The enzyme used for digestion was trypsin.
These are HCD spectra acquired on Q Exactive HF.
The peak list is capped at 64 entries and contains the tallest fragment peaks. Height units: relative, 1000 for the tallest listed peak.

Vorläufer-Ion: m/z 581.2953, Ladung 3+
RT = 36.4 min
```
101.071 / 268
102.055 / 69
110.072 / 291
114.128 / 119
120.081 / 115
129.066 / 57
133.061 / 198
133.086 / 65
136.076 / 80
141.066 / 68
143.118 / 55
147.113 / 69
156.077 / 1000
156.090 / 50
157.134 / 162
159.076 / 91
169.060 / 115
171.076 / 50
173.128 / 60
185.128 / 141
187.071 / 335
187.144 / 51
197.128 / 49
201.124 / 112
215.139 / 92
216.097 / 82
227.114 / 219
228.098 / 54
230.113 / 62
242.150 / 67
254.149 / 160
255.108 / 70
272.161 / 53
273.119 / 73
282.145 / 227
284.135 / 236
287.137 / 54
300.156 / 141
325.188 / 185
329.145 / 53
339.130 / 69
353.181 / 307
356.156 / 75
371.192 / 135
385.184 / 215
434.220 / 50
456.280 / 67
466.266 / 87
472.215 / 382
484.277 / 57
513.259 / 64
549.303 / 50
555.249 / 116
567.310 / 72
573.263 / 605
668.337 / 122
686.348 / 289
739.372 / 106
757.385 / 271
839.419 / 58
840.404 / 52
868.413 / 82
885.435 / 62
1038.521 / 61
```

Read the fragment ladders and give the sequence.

The precursor m/z of 581.2953 at charge 3+ translates to a neutral mass of 1740.864 Da.

y ladder (C-terminus first), start = water + proton (19.018):
y1 156.077: +137.059 = H
y2 227.114: +71.037 = A
y3 284.135: +57.021 = G
y4 385.184: +101.049 = T
y5 472.215: +87.031 = S
y6 573.263: +101.048 = T
y7 686.348: +113.085 = L/I
y8 757.385: +71.037 = A
y9 885.435: +128.050 = Q
Final y -> MH+: 856.44 = residues not identified by this step

b ladder, starting at 1.007 for a proton, read from the N-terminus:
b? 187.071: +186.064 = possibly W, or A + D, or E + G (order not shown)
b? 300.156: +113.085 = L/I
b? 371.192: +71.036 = A
b? 484.277: +113.085 = L/I

Across the two ladders, b 484.277 to the complement of y 885.435: 373.17 = residues not identified by this step

Combined: {186.064}LAL{373.17}QALTSTGAH. These steps give only the mass of each gap. Mass does not tell L from I, so L stands for either.

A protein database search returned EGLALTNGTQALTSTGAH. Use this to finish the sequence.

The gap of 186.064 is EG, calculated 186.064.
The gap of 373.17 is TNGT, calculated 373.160.
Total: 1740.864 Da calculated, 1740.864 Da from the precursor.

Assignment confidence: confident
What each peak is: 101.071 (Imm-Q); 102.055 (a1); 110.072 (Imm-H); 129.066 (internal GA); 156.077 (y1); 157.134 (internal LA-CO); 159.076 (a2); 169.060 (b2-H2O); 185.128 (internal LA); 187.071 (b2); 187.144 (internal LT-CO); 197.128 (internal LT-H2O); 215.139 (internal LT); 216.097 (internal TN); 227.114 (y2); 230.113 (internal TQ); 242.150 (internal GLA); 255.108 (internal TNG-H2O); 272.161 (a3); 273.119 (internal TNG); 282.145 (b3-H2O); 284.135 (y3); 287.137 (y6++); 300.156 (b3); 353.181 (b4-H2O); 371.192 (b4); 385.184 (y4); 434.220 (y9-H2O++); 456.280 (a5); 466.266 (b5-H2O); 472.215 (y5); 484.277 (b5); 513.259 (y11-H2O++); 555.249 (y6-H2O); 567.310 (b6-H2O); 573.263 (y6); 668.337 (y7-H2O); 686.348 (y7); 757.385 (y8); 839.419 (b9-H2O); 840.404 (b9-NH3); 868.413 (y9-NH3); 885.435 (y9); 1038.521 (b11-H2O)